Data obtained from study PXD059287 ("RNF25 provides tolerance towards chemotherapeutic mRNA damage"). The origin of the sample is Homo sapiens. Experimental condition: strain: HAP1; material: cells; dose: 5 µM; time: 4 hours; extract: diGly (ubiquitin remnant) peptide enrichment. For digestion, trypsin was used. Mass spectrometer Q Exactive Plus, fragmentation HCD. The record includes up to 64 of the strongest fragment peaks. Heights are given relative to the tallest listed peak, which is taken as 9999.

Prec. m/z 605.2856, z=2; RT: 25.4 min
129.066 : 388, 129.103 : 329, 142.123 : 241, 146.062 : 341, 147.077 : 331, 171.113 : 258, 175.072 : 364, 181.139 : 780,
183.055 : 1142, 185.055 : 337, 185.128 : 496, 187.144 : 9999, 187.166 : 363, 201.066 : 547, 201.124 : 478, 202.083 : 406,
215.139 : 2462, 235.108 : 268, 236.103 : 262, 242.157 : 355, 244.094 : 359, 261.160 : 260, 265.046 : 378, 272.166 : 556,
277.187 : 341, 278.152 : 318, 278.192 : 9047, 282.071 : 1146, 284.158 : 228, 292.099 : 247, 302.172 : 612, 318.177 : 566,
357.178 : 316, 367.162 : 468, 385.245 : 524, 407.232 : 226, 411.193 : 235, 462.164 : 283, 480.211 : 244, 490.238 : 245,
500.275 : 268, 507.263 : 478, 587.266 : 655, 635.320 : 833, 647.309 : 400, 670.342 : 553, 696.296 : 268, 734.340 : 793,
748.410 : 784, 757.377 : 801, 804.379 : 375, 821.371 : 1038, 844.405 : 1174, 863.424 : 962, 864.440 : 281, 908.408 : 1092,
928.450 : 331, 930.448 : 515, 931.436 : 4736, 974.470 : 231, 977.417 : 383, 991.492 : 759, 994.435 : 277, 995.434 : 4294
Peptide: TLSSSSM[+15.9949]DLSR[+10.0083], confident
Calculated mass: 1208.5582 Da
Cleavages seen: 8 of 10
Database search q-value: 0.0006
Protein's organism: Homo sapiens
Assignments: 187.144 = a(2) | 931.436 = y(9)-64 | 995.434 = y(9) | 215.139 = b(2) | 844.405 = y(8)-64 | 908.408 = y(8) | 821.371 = y(7) | 757.377 = y(7)-64 | 734.340 = y(6) | 302.172 = b(3) | 670.342 = y(6)-64 | 385.245 = y(3) | 185.128 = y(1) | 647.309 = y(5) | 977.417 = y(9)-18 | 500.275 = y(4) | 411.193 = y(7)^2 | 284.158 = b(3)-18